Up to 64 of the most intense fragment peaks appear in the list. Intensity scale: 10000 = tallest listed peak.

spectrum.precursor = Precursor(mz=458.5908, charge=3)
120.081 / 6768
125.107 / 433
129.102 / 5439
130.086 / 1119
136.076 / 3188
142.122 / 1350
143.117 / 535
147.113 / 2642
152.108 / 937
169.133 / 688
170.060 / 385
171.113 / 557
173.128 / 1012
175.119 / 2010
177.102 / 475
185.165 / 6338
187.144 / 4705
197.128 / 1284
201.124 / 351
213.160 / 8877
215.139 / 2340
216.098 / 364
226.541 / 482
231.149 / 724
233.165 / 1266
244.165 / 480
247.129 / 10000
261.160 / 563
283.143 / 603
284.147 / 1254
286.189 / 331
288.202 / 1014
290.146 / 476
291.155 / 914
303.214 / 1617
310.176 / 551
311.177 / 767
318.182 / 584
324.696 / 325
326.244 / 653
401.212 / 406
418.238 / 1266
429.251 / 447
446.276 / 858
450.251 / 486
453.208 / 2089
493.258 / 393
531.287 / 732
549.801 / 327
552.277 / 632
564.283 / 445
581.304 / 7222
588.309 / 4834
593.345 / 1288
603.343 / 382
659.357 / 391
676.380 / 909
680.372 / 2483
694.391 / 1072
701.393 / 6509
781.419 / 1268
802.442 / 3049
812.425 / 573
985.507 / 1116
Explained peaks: 147.113 is y1; 303.214 is y2; 152.108 is y2²⁺; 418.238 is y3; 581.304 is y4; 291.155 is y4²⁺; 680.372 is y5; 781.419 is y6; 985.507 is y8; 493.258 is y8²⁺; 549.801 is y9²⁺; 446.276 is b4; 593.345 is b5; 694.391 is b6; 129.102 is y1-H2O; 130.086 is y1-NH3; 286.189 is y2-NH3; 401.212 is y3-NH3; 429.251 is b4-NH3; 676.380 is b6-H2O; 318.182 is internal-FLG; 120.081 is F immonium; 136.076 is Y immonium
Top candidate: KFLGFTVYDRK, 0.99
Monoisotopic mass: 1372.7503 Da; Mass error: +0.2 ppm; Bond coverage: 9 of 10; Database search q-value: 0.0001; Protein match: Monosaccharide ABC transporter ATP-binding protein, CUT2 family (Ferpe_1691, H9UE06); Location: 391-401; Taxon: Fervidobacterium pennivorans; Order not fixed by the main ion series: K1-F2

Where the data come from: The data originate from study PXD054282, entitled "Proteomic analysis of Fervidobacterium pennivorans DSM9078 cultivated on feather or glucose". Derived from Fervidobacterium pennivorans DSM 9078. Sample details: strain: DSM 9078; genome: CP003260. Proteins were subjected to digestion with trypsin. The mass spectrometer used for acquisition was Orbitrap Exploris 480.